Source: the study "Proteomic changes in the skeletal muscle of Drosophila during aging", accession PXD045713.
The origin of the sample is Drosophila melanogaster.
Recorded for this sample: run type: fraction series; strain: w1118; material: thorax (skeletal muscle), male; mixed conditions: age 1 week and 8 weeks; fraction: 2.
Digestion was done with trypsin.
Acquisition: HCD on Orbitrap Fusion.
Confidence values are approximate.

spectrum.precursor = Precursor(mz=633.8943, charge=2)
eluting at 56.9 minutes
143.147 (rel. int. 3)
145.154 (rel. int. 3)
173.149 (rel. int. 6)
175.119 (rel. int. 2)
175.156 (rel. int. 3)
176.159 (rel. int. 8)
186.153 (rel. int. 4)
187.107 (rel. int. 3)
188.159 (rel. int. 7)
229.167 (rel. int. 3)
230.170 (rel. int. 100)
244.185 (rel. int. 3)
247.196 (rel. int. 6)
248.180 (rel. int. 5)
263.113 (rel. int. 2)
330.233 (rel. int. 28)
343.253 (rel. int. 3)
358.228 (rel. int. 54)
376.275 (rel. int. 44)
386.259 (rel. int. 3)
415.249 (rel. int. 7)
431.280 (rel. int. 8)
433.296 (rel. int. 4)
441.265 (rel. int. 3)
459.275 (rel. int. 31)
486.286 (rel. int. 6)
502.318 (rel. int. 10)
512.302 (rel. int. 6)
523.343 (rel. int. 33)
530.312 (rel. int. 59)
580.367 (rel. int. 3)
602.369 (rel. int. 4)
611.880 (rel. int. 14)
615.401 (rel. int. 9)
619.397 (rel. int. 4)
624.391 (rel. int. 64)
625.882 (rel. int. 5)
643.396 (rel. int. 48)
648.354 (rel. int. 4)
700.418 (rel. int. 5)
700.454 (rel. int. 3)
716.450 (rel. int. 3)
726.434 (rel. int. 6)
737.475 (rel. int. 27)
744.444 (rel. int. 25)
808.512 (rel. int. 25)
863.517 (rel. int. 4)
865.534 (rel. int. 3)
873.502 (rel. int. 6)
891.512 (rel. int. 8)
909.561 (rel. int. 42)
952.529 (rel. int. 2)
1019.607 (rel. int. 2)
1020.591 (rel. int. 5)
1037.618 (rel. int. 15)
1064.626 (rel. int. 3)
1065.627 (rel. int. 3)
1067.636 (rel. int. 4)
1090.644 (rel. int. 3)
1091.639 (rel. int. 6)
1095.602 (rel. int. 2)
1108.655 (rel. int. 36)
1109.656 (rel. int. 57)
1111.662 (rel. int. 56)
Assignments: y1 +K[TMT6plex] (376.275), y2 +F (523.343), y3 +T (624.391), y4 +I (737.475), y5 +A (808.512), y6 +T (909.561), b1 +[TMT6plex]-Q (358.228), b2 +T (459.275), b3 +A (530.312), b4 +I (643.396), b5 +T (744.444), b6 +F (891.512), b2-H2O (441.265), b3-H2O (512.302), b5-H2O (726.434), b6-H2O (873.502), a1 (330.233), a2 (431.280), a3 (502.318), a4 (615.401), a5 (716.450), a6 (863.517), whole tag (230.170)
Peptide: [TMT6plex]-QTAITFK[TMT6plex]
Posterior probability: 0.99
Modifications: a TMT 6/10/11-plex tag on the N-terminus and a TMT 6/10/11-plex tag on K7
Bonds covered: 6 of 6
Protein match: Embryonic polarity protein dorsal (dl, P15330)
Protein's organism: Drosophila melanogaster
Precursor neutral mass: 1265.774 Da
Residues the ladder does not order: none